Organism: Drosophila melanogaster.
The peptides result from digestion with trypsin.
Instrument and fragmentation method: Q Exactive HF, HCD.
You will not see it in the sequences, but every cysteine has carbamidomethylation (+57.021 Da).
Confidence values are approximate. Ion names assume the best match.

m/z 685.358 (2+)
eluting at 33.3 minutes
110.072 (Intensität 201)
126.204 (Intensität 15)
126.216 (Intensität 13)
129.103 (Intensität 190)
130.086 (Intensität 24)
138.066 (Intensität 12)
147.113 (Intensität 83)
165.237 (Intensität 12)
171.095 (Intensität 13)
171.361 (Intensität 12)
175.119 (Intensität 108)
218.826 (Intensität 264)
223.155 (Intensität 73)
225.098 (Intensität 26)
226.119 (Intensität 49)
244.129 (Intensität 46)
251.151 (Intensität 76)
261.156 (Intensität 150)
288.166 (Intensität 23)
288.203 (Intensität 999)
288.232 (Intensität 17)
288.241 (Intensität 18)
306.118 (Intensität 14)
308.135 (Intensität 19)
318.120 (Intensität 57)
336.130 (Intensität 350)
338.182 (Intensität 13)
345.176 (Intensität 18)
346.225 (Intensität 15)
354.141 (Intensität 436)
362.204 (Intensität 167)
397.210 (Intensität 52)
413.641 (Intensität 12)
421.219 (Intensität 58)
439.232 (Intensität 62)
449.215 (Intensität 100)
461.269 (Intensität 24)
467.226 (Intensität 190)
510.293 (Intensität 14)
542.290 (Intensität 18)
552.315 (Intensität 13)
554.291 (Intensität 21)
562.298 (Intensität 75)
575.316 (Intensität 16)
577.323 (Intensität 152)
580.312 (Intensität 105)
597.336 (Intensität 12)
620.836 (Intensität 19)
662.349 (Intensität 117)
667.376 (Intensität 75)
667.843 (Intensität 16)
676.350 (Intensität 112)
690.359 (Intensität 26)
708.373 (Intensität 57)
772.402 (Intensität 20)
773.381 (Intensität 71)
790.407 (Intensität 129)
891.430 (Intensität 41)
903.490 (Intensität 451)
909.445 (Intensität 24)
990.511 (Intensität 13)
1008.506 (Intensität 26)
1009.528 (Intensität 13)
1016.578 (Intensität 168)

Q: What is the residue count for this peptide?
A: Its length is 12 residues.

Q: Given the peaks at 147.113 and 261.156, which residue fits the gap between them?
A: The peaks are 114.043 apart, matching asparagine (N) with residue mass 114.043.

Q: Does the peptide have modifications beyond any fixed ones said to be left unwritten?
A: Negative.

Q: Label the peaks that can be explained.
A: y1 (147.11); y2 (261.16); y3 (362.20); y4 (461.27); y5 (575.32); y6 (662.35); y7 (790.41); y8 (903.49); y9 (1016.58); y10++ (577.32); y11++ (620.84); b3 (354.14); b4 (467.23); b5 (580.31); b6 (708.37); b8 (909.45); b9 (1008.51); y1-H2O (129.10); y1-NH3 (130.09); y2-NH3 (244.13); y3-NH3 (345.18); y7-H2O (772.40); y7-NH3 (773.38); b3-H2O (336.13); b4-H2O (449.22); b5-H2O (562.30); b6-H2O (690.36); b8-H2O (891.43); b9-H2O (990.51); a4 (439.23); a5 (552.32); p-H2O++ (676.35); HI-CO internal (223.16); SH internal (225.10); HI internal (251.15); SHI internal (338.18); immonium H (110.07)

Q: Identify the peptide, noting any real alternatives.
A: ESHILQSNVTNK, 99%

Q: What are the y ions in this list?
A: y1, y2, y3, y4, y5, y6, y7, y8, y9, y10 and y11.